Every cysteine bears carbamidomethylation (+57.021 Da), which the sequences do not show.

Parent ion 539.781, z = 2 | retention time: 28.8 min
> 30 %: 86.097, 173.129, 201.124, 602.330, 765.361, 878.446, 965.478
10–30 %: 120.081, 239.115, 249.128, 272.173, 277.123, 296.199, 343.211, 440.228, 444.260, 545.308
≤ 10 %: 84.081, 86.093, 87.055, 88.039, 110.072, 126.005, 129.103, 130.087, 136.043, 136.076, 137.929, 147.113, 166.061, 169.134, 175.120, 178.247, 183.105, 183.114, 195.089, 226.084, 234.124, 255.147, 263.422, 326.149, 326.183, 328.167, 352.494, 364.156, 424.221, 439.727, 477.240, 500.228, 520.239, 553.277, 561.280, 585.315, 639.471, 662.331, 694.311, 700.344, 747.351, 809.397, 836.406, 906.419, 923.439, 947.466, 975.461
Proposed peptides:
  ISLM(+31.99)GTTAPR, high, 90%
Theoretical neutral mass: 1077.5488 Da; Matched intensity: 76%; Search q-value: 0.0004; Neutral mass: 1077.547 Da
Marked peaks: 86.10 imm L/I, 173.13 a2, 175.12 y1, 183.11 b2-H2O, 201.12 b2, 249.13 internal-LM(+31.99)-CO, 255.15 y2-NH3, 272.17 y2, 277.12 internal-LM(+31.99), 296.20 b3-H2O, 326.18 y3-NH3, 343.21 y3, 364.16 internal-SLM(+31.99), 439.73 y8(2+), 444.26 y4, 477.24 b4, 545.31 y5, 602.33 y6, 747.35 y7-H2O, 765.36 y7, 878.45 y8, 947.47 y9-H2O, 965.48 y9

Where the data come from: The sample derives from Prevotella intermedia ATCC 25611 = DSM 20706. Recorded for this sample: strain: ATCC 25611. Digestion: trypsin. MS used: Orbitrap Fusion Lumos.